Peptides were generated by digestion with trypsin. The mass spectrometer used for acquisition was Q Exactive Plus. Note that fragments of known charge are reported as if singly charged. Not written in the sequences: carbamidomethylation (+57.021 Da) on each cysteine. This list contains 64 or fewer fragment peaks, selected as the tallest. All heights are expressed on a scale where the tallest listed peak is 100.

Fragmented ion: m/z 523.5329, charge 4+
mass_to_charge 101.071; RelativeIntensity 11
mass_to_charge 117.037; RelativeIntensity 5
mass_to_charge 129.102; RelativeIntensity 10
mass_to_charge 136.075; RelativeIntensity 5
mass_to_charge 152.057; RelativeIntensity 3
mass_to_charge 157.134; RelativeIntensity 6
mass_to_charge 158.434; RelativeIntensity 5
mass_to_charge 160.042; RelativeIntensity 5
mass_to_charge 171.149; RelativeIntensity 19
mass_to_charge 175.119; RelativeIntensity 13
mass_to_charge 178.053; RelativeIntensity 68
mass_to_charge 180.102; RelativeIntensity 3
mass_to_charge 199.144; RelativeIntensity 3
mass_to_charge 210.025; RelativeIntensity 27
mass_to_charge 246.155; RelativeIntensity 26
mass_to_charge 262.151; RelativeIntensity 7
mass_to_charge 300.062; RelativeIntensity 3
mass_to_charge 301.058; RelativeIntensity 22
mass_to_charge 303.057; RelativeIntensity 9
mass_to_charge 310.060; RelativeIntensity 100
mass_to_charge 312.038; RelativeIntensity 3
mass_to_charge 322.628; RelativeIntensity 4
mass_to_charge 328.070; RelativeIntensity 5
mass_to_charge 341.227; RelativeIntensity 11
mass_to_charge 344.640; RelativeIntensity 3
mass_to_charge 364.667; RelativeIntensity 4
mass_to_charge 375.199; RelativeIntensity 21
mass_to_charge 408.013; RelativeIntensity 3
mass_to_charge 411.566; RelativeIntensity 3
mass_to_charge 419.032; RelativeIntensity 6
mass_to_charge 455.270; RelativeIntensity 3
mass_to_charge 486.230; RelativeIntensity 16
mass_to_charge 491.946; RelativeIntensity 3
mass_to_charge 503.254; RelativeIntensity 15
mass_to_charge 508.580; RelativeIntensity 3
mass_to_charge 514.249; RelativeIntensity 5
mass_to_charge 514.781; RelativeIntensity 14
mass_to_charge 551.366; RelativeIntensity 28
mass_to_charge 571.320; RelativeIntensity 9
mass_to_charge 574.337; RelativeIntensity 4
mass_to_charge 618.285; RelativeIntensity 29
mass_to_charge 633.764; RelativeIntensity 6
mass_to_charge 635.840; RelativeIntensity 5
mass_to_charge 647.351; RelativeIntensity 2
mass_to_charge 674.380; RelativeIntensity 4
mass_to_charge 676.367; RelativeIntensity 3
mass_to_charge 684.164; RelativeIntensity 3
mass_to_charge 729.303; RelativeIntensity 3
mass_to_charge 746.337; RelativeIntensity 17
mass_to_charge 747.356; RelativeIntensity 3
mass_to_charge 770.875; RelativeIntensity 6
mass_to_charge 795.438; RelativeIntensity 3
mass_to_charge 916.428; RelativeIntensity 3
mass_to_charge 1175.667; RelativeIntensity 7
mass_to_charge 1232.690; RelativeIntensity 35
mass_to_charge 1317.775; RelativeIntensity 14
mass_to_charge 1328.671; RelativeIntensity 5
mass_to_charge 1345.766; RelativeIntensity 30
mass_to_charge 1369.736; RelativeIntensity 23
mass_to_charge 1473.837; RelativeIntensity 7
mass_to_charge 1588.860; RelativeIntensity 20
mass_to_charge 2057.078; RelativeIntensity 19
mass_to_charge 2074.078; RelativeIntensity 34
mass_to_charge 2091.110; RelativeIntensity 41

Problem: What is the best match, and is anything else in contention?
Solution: {"ALRPLPDKFHGLQDQEAR": "near certain, 99%"}

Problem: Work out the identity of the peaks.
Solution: 101.07 imm Q | 157.13 a2 | 175.12 y1 | 246.16 y2 | 341.23 b3 | 364.67 y6-H2O²⁺ | 375.20 y3 | 411.57 b11³⁺ | 486.23 y4-NH3 | 491.95 b13³⁺ | 503.25 y4 | 514.25 y13³⁺ | 551.37 b5 | 618.29 y5 | 729.30 y6-NH3 | 746.34 y6 | 770.88 y13²⁺ | 1175.67 b10 | 1232.69 b11 | 1317.78 a12 | 1328.67 y11 | 1345.77 b12 | 1473.84 b13 | 1588.86 b14 | 2091.11 parent

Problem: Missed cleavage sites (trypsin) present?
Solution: It contains 1, located after K8.

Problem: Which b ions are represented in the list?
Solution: b3, b5, b10, b11, b12, b13 and b14.

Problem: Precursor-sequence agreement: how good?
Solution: With a calculated m/z of 523.5328, the error comes to +0.2 ppm.

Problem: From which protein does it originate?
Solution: Lysine--tRNA ligase (lysS, Q8XD57), residues 149 to 166.